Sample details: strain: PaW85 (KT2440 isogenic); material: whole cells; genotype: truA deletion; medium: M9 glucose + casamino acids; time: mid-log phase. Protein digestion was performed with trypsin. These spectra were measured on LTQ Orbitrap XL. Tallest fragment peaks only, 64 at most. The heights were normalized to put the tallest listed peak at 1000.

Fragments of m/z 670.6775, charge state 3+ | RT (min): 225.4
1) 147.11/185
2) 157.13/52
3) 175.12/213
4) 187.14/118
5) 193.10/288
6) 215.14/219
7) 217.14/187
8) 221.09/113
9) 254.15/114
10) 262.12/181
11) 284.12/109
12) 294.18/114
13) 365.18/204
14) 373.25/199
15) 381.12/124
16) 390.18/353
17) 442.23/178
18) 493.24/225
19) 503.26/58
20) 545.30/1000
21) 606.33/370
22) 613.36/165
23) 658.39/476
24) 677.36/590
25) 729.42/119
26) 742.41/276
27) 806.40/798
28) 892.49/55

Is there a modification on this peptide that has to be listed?
Yes. Modification entry: oxidation on M16.

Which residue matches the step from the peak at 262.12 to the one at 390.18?
The peaks are 128.06 apart, matching glutamine (Q) with residue mass 128.06.

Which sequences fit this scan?
FNQIGSLTETLEAIQM[Oxidation]AK (99%)

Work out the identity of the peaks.
147.11 -> y1 +K | 365.18 -> y3 +M[Oxidation]A | 493.24 -> y4 +Q | 606.33 -> y5 +I | 677.36 -> y6 +A | 806.40 -> y7 +E | 262.12 -> b2 +FN | 390.18 -> b3 +Q | 503.26 -> b4 +I | 613.36 -> y6-CH4SO | 742.41 -> y7-CH4SO | 187.14 -> internal LT-CO | 215.14 -> internal LT | 442.23 -> internal EAIQ